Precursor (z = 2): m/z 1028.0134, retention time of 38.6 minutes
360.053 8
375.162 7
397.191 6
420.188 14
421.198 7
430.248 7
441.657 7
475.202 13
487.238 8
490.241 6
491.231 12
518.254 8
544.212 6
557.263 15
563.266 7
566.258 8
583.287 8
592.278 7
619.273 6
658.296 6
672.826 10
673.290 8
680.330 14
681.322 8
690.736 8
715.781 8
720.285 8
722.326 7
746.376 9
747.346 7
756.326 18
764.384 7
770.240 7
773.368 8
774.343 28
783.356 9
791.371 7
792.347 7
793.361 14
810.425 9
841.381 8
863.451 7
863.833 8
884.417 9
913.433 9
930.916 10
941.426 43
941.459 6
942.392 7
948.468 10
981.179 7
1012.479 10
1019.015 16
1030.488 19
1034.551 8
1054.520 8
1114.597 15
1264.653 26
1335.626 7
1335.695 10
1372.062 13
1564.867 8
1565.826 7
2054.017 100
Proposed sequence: AAYNAQTAPLLPYYEGQGK
How sure: 0.99
Formula: C94H139N23O29
Error: +0.7 ppm
Protein match: Adenylate kinase (adk, B8H4F5)
Taxon: Caulobacter vibrioides
Observed mass: 2054.012 Da
Termini: one end was not made by the enzyme
Marked peaks: 420.188 (b4+) | 491.231 (b5+) | 518.254 (y5+) | 619.273 (b6+) | 681.322 (y6+) | 773.368 (b8-H2O+) | 774.343 (b8-NH3+) | 791.371 (b8+) | 941.426 (y8+) | 948.468 (y17-NH3++) | 1019.015 (p-H2O++) | 1054.520 (y9+) | 1114.597 (b11+) | 1264.653 (y11+) | 1335.695 (y12+)

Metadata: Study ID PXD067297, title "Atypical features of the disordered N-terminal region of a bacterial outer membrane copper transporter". Origin (species): Caulobacter vibrioides NA1000. Recorded for this sample: strain: NA1000; medium: PYE. The protease here was trypsin. Instrument for these spectra: timsTOF Pro.